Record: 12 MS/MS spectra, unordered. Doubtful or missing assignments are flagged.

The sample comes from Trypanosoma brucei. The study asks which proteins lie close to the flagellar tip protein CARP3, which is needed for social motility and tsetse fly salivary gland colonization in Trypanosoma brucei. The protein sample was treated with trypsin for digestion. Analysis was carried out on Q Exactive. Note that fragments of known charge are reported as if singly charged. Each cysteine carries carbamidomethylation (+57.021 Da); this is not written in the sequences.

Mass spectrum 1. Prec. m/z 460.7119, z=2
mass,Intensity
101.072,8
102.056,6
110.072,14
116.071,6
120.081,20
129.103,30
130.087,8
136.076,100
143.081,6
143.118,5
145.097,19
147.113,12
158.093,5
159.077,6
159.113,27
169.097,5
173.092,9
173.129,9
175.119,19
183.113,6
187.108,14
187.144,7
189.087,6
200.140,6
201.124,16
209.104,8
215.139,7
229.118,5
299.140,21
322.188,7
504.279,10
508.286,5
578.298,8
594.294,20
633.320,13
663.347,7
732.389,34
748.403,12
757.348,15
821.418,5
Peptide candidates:
1. YYGNFEK, 70%
2. none of these, 30%
Peak identities: imm(E) at 102.056, imm(F) at 120.081, y1-H2O at 129.103, y1-NH3 at 130.087, imm(Y) at 136.076, y1 at 147.113, a2 at 299.140, y5 at 594.294, y6 at 757.348

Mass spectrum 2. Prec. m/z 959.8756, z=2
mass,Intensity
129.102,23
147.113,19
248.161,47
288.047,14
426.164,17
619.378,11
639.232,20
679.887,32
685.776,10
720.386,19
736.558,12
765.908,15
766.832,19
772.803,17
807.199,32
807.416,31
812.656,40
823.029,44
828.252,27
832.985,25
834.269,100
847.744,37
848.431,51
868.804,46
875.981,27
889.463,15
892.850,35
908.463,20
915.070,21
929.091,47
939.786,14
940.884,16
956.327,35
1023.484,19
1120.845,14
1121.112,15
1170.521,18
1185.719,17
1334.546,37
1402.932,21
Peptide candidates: unassigned

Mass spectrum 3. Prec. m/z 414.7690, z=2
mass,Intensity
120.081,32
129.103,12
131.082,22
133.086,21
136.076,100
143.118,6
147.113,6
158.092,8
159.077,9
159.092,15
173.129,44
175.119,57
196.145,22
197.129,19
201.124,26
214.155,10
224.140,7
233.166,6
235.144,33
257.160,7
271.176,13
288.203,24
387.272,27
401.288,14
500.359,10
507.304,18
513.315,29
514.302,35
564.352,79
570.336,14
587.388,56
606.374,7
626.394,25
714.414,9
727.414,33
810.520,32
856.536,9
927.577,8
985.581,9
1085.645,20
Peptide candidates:
1. QLSVLLR, 65%
2. QISLLVR, 30%
More than one peptide fits the precursor and some of the fragments.
Peak identities for the first candidate: y1-NH3 at 158.092, y1 at 175.119, a2 at 214.155, b2-H2O at 224.140, y2-NH3 at 271.176, y2 at 288.203, y3 at 401.288, y4 at 500.359, y5 at 587.388

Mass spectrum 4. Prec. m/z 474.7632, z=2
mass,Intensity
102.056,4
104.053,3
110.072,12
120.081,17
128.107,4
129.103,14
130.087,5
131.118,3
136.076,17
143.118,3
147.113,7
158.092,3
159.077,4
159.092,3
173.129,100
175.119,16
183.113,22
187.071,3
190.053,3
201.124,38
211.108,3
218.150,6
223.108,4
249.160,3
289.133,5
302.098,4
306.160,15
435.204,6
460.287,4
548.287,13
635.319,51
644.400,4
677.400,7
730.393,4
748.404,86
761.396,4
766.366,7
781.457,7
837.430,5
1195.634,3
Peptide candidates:
1. SILSLEMR, 99%
Peak identities: imm(E) at 102.056, imm(M) at 104.053, y1-NH3 at 158.092, a2 at 173.129, y1 at 175.119, b2-H2O at 183.113, b2 at 201.124, y2-NH3 at 289.133, y2 at 306.160, y3 at 435.204, y4 at 548.287, y5 at 635.319, y6-H2O at 730.393, y6 at 748.404

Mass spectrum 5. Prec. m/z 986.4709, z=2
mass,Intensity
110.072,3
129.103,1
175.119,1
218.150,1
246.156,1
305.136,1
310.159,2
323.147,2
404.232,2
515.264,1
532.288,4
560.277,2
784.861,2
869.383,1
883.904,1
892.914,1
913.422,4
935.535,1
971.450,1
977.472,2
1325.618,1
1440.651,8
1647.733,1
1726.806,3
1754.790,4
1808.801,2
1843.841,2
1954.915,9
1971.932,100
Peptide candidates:
1. EEELPNEAVLQMGQSAAR, 35%
2. none of these, 65%
Peak identities: y1 at 175.119, y2 at 246.156, y4 at 404.232, y5-NH3 at 515.264, y5 at 532.288, precursor-H2O++ at 977.472, b13 at 1440.651, b16 at 1726.806

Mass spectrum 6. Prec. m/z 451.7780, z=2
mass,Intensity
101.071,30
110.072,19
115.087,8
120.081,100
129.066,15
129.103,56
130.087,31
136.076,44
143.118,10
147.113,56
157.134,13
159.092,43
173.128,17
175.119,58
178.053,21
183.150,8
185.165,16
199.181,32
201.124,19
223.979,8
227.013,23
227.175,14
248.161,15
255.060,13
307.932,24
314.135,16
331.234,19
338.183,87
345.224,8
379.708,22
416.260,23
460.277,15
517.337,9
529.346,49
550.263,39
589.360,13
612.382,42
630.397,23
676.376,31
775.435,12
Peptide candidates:
1. LLM(ox)IALGR, 90%
Peak identities: y1 at 175.119, a2 at 199.181, b2 at 227.175, y3 at 345.224, y4 at 416.260, y5 at 529.346, y6-CH4SO at 612.382, y6 at 676.376

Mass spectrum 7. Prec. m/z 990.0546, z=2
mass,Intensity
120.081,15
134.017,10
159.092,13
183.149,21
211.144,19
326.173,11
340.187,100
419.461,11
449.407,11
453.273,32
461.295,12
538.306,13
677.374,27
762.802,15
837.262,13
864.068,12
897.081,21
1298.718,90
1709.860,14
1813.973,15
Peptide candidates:
1. VEPIELPSSVNELLVNVK, 60%
2. none of these, 40%
Peak identities: b3 at 326.173, int. EPI at 340.187, int. PIEL at 453.273, y12 at 1298.718

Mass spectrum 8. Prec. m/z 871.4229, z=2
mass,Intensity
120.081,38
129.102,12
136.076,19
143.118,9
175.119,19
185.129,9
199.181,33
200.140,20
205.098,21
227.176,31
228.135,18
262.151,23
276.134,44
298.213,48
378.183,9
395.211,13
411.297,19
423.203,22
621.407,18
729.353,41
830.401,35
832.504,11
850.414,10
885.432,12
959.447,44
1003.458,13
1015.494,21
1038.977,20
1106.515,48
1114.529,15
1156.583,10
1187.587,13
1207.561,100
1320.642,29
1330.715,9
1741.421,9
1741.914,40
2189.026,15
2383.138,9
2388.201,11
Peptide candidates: unknown

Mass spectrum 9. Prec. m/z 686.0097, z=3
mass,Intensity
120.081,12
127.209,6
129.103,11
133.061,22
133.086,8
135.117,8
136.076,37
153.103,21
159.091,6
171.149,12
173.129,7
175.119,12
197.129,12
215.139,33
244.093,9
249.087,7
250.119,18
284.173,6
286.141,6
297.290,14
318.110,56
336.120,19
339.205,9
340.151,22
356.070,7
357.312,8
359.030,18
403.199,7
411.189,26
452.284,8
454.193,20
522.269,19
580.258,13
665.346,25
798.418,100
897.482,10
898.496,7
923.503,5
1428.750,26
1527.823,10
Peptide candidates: no reliable match

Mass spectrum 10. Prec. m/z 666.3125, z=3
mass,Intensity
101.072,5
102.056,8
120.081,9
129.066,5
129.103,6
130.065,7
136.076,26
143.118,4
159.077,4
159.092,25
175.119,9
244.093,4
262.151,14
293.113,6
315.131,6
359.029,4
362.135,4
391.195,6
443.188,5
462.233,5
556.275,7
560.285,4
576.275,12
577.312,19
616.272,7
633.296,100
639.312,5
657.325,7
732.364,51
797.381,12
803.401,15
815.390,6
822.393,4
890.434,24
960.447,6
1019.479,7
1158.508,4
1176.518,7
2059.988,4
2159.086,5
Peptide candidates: no peptide assigned

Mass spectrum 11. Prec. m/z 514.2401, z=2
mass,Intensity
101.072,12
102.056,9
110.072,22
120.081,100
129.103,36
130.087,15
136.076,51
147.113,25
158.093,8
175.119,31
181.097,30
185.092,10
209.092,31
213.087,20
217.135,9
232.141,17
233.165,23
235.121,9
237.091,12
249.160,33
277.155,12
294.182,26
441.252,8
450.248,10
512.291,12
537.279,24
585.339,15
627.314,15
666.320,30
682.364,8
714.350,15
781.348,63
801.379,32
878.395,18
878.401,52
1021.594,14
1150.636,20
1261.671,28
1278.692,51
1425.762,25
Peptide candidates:
1. EPSSDAFFK, 99%
Peak identities: a1 at 102.056, imm(F) at 120.081, y1-H2O at 129.103, y1-NH3 at 130.087, y1 at 147.113, b2-H2O at 209.092, y2-NH3 at 277.155, y2 at 294.182, y3 at 441.252, y4 at 512.291, y5 at 627.314, y6 at 714.350, y7 at 801.379

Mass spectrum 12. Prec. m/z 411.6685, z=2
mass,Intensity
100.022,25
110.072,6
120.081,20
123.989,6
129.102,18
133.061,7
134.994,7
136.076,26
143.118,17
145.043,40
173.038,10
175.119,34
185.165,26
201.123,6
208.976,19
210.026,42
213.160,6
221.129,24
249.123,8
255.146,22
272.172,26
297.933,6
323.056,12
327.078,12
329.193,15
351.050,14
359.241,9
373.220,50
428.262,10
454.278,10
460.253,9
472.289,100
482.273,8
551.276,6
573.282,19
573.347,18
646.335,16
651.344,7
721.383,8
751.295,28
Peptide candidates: not identified